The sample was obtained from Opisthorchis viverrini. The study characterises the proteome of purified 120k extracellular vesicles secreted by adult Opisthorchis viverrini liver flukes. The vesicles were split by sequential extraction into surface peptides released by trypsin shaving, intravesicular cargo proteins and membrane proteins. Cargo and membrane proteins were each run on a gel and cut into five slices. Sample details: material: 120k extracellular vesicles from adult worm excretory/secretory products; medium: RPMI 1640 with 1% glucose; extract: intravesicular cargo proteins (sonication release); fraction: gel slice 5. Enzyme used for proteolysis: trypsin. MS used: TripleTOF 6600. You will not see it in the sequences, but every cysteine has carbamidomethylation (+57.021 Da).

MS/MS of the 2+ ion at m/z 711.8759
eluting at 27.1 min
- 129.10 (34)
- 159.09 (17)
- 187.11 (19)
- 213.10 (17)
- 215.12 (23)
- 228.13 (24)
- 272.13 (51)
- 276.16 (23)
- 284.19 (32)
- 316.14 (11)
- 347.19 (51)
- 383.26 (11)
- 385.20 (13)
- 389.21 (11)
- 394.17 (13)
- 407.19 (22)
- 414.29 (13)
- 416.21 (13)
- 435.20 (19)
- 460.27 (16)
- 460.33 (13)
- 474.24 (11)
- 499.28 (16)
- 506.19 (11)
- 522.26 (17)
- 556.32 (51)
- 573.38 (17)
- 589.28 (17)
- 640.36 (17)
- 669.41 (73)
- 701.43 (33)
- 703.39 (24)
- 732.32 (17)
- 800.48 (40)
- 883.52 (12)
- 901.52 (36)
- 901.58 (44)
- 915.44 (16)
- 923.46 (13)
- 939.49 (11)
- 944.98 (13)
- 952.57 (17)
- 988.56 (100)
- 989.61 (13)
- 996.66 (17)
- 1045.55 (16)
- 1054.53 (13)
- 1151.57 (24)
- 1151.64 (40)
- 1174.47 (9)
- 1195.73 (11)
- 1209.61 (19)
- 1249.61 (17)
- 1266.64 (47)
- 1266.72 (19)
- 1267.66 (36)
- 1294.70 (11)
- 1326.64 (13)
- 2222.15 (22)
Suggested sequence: GVDYSTVQLLAEK, probability 99%
Modified residues: none
Formula: C63H103N15O22
Theoretical neutral mass: 1421.7402 Da
Intensity explained: 49%
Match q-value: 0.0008
Precursor neutral mass: 1421.737 Da
Order not fixed by the main ion series: G1-V2, E12-K13
Assigned peaks: 276.16 [y2], 347.19 [y3], 460.27 [y4], 573.38 [y5], 701.43 [y6], 800.48 [y7], 901.52 [y8], 988.56 [y9], 1151.64 [y10], 1266.64 [y11], 272.13 [b3], 435.20 [b4], 556.32 [y5-NH3], 883.52 [y8-H2O], 1249.61 [y11-NH3], 129.10 [a2], 407.19 [a4], 703.39 [prec-NH3^2], 416.21 [STVQ internal], 1267.66 [y11 13C]